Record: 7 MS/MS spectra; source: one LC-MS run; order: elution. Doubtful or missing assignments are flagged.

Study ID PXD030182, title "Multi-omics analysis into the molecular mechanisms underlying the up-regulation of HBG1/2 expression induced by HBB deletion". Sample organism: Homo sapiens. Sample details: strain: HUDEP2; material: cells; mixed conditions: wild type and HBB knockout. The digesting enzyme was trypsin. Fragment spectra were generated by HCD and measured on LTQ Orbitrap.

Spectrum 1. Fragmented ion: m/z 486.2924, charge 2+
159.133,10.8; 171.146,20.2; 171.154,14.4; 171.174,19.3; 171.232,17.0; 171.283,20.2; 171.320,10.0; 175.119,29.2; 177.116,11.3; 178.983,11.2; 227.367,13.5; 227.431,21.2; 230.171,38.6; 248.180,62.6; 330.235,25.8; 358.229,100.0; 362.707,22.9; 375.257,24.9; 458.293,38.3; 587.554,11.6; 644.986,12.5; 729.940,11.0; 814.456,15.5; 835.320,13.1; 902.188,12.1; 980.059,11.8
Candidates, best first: unassigned

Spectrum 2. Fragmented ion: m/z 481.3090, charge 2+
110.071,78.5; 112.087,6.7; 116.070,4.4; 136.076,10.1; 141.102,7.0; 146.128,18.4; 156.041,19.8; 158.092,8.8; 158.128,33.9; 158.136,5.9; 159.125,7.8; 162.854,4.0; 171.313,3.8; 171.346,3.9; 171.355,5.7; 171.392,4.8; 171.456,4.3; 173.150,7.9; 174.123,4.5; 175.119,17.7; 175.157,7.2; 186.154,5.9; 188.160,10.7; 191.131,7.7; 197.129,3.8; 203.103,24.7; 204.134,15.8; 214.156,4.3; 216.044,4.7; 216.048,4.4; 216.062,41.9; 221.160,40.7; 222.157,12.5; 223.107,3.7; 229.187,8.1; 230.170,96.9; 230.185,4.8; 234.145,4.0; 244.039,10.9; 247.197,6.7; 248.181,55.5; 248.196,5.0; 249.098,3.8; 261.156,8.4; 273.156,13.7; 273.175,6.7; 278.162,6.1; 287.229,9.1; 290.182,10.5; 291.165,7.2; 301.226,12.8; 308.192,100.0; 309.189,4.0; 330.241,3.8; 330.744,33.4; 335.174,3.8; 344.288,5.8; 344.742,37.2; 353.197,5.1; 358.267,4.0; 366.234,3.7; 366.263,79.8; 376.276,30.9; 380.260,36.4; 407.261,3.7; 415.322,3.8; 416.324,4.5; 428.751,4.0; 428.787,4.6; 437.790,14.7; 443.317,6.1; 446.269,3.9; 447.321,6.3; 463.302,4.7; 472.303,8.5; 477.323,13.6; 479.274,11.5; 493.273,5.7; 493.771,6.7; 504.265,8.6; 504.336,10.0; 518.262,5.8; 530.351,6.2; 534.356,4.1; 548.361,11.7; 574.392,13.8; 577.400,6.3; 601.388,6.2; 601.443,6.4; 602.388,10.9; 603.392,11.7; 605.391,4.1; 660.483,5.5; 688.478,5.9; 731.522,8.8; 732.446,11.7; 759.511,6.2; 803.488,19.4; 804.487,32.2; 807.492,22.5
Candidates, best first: unassigned

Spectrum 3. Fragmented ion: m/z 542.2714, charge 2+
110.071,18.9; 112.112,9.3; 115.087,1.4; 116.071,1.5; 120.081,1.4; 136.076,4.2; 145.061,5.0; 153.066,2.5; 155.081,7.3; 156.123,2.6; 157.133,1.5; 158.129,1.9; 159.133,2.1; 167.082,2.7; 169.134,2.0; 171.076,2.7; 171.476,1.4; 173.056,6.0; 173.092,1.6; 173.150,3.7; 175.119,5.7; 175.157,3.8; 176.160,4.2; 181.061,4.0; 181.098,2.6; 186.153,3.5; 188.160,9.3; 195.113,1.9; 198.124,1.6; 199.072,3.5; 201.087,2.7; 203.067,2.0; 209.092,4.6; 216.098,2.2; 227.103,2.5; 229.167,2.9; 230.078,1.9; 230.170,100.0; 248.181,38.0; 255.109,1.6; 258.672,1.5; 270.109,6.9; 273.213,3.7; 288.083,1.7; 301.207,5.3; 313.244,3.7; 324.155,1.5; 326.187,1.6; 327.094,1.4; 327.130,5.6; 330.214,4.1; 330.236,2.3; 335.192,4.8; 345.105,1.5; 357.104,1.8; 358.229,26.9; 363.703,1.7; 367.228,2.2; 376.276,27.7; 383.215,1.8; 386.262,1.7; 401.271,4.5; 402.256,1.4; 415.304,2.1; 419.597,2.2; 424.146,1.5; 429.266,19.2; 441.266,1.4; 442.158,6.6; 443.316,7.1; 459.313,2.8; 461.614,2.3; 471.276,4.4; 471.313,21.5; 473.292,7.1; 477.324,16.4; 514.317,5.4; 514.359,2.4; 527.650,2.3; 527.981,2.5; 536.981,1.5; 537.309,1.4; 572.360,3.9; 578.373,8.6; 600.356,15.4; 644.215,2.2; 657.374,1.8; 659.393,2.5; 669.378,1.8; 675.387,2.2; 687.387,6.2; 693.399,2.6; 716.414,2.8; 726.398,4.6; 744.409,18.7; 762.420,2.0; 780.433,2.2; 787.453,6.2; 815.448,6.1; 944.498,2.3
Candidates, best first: none found

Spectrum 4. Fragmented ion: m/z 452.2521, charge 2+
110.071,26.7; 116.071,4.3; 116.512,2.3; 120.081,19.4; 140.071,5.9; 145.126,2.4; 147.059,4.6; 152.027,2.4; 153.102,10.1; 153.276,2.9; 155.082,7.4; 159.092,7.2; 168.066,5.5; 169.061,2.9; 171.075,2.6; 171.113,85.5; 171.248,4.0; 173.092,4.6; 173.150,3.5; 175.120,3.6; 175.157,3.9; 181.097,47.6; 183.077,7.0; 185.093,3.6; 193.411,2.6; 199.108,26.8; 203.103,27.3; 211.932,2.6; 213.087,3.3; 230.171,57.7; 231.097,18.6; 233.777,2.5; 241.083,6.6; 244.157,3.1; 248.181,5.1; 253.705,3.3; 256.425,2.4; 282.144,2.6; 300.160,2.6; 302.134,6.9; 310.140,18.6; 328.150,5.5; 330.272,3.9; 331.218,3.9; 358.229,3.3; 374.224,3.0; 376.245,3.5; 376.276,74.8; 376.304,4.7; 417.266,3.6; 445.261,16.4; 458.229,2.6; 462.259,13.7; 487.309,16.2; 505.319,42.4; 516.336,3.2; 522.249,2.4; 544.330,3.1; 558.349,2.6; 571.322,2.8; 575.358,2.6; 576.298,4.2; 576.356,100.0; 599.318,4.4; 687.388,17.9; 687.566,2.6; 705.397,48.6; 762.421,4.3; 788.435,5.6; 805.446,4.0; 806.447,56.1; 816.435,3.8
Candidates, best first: no reliable match

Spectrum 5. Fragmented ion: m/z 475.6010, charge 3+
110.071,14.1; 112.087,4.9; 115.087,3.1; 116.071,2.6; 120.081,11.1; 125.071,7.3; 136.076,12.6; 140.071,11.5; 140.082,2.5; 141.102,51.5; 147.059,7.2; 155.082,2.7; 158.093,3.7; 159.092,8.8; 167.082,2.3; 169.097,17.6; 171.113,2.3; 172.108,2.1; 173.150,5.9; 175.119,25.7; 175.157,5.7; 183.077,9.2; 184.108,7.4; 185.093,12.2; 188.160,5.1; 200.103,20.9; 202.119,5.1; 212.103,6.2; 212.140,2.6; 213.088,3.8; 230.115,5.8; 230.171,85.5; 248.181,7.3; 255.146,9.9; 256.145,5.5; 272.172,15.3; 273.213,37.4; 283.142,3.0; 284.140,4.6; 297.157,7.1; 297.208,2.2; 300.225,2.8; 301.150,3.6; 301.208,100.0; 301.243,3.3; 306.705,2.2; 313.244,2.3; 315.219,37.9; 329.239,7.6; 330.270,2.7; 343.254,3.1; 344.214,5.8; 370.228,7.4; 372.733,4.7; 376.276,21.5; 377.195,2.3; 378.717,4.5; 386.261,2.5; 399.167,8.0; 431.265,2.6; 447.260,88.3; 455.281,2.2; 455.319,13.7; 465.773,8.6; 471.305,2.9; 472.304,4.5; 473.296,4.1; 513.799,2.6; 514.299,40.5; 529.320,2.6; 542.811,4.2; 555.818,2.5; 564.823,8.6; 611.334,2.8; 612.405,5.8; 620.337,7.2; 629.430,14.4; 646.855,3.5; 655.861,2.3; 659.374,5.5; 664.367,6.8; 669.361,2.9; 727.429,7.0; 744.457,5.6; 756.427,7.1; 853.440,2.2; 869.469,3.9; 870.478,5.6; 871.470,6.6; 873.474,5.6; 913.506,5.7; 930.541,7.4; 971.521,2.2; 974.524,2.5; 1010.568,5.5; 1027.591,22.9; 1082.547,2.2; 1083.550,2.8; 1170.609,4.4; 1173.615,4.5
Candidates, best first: none found

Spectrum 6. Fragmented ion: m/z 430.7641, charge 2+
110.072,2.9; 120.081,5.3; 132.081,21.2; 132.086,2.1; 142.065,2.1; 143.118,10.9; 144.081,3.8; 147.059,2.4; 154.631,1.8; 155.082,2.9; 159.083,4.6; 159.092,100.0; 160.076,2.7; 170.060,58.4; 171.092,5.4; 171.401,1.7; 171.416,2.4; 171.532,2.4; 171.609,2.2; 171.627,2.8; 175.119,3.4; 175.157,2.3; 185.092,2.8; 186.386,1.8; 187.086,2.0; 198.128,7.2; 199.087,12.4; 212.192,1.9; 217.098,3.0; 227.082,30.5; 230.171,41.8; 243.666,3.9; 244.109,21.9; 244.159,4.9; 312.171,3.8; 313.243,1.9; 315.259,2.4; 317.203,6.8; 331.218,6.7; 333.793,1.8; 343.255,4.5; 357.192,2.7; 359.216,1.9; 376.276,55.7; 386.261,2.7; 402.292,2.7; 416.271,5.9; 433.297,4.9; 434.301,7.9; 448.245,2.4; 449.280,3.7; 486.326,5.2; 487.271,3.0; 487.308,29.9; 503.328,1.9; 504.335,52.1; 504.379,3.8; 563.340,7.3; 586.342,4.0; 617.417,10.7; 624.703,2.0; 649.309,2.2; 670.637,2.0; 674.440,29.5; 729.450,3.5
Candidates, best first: unknown

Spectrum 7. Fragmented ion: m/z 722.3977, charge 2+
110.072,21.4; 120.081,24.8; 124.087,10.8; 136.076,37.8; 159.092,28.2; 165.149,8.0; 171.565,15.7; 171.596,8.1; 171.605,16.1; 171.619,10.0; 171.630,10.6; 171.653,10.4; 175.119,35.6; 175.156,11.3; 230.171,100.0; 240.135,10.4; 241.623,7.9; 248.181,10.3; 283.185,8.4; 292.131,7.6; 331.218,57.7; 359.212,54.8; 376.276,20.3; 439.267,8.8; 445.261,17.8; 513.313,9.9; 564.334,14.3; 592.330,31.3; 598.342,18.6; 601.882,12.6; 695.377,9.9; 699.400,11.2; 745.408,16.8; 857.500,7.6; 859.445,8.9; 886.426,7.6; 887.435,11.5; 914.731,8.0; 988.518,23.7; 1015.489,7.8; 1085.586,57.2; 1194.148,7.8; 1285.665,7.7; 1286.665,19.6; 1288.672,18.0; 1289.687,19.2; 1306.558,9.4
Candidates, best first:
#1 (+229.16)-EPAAFWGPLAR, probability 65%
Marked peaks: y1 at 175.12; y5 at 513.31; y6 at 699.40; y10 at 1085.59; b1 at 359.21; b4 at 598.34; b5 at 745.41; b7 at 988.52; y4-NH3 at 439.27; a1 at 331.22; int PAA at 240.14; imm. F at 120.08; imm. W at 159.09; cleaved tag at 230.17